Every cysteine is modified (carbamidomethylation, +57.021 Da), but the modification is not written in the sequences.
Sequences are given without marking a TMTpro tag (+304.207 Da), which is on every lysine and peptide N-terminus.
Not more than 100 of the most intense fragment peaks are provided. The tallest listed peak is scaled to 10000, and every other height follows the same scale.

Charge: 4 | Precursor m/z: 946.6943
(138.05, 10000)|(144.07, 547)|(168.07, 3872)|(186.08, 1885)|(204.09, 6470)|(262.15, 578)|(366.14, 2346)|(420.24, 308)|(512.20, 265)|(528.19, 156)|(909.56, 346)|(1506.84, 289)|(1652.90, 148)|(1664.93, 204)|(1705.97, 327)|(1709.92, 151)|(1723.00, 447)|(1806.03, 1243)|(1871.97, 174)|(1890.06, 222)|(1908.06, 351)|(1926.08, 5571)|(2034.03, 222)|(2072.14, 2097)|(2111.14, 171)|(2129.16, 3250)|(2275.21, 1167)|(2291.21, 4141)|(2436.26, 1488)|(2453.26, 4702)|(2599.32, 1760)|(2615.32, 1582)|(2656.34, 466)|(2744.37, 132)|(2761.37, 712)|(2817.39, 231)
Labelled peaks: 262.15 y2 +SR, 420.24 b1 +D, 909.56 b3 +GK, 138.05 oxonium HexNAc fragment, 144.07 oxonium HexNAc fragment, 168.07 oxonium HexNAc-2H2O, 186.08 oxonium HexNAc-H2O, 204.09 oxonium HexNAc, 366.14 oxonium HexHexNAc, 512.20 oxonium HexHexNAcFuc, 528.19 oxonium Hex2HexNAc, 1723.00 Y0, 1926.08 Y1, 2072.14 Y1+Fuc, 2129.16 Y2, 2275.21 Y2+Fuc, 2291.21 Y3, 2453.26 Y4, 2615.32 Y5
Interpretation: DGKPLLNDSR with an N-glycan of about 2061 Da, composition not settled (confidence 0.90)
Neutral mass: 3782.748 Da

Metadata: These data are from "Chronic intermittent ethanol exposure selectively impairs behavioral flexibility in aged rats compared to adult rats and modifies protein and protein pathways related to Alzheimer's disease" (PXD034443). Source organism: Rattus norvegicus. Experimental condition: material: hippocampus; time: aged (70 weeks old at start); tmt mix: ethanol gavage and water gavage rats; fraction: 23. Peptides were produced with trypsin as the protease. The mass spectrometer used for acquisition was Q Exactive HF.